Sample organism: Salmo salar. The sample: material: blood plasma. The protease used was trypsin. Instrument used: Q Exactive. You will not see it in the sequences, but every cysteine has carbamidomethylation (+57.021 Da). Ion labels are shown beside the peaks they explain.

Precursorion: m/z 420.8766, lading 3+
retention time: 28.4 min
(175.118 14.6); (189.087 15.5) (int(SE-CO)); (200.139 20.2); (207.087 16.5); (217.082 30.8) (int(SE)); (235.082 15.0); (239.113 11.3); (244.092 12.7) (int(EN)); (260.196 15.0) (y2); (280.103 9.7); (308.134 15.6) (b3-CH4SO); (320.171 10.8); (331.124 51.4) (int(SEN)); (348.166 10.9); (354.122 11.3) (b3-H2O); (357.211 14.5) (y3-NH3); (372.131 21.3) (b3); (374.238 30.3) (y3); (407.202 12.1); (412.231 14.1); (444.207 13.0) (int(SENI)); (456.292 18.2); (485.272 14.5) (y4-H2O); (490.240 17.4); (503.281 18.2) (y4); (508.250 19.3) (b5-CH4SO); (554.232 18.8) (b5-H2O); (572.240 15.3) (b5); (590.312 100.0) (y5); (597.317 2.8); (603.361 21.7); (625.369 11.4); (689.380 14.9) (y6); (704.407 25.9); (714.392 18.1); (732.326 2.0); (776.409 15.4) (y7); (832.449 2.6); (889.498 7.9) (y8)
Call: M[Oxidation]SHLSVSENIK
Conf.: 90%
Also possible: none in contention
Modifications: oxidation on M1; Monoisotopic mass: 1259.6180 Da; Precursor mass error: -7.9 ppm; Share of listed intensity explained: 64%; Bond coverage: 7 of 10; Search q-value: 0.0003; Source protein: Apolipoprotein B-100 (LOC106571178, A0A1S3M854); Location: 2321-2331; Organism: Salmo salar